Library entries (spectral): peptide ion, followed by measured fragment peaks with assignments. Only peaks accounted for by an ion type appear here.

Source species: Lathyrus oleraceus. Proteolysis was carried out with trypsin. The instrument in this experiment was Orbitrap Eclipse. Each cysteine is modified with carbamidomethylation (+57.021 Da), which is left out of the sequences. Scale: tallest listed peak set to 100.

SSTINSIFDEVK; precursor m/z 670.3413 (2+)
102.055: 13 = E immonium
129.101: 17 = y1-H2O
130.086: 16 = y1-NH3
147.076: 14 = a2
147.112: 28 = y1
175.071: 14 = b2
246.181: 34 = y2
258.108: 99 = b3-H2O
276.118: 13 = b3
357.213: 14 = y3-H2O
371.193: 21 = b4-H2O
375.223: 17 = y3
392.145: 14 = FDE internal
490.251: 21 = y4
637.319: 62 = y5
750.405: 28 = y6
837.435: 50 = y7
934.459: 28 = y8-NH3
951.478: 100 = y8
Confidence in the match: confident

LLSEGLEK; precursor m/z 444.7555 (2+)
84.044: 13 = E-H2O immonium
84.081: 25 = K-NH3 immonium
86.096: 100 = L/I immonium
102.055: 5 = E immonium
129.102: 27 = y1-H2O
130.086: 8 = y1-NH3
147.113: 14 = y1
199.180: 54 = a2
201.123: 4 = LS internal
217.082: 5 = SE internal
227.176: 8 = b2
258.145: 10 = y2-H2O
274.104: 13 = SEG internal
276.156: 13 = y2
387.187: 7 = LSEG internal
575.305: 5 = y5
662.336: 71 = y6
757.407: 5 = y7-H2O
775.419: 22 = y7
Confidence in the match: confident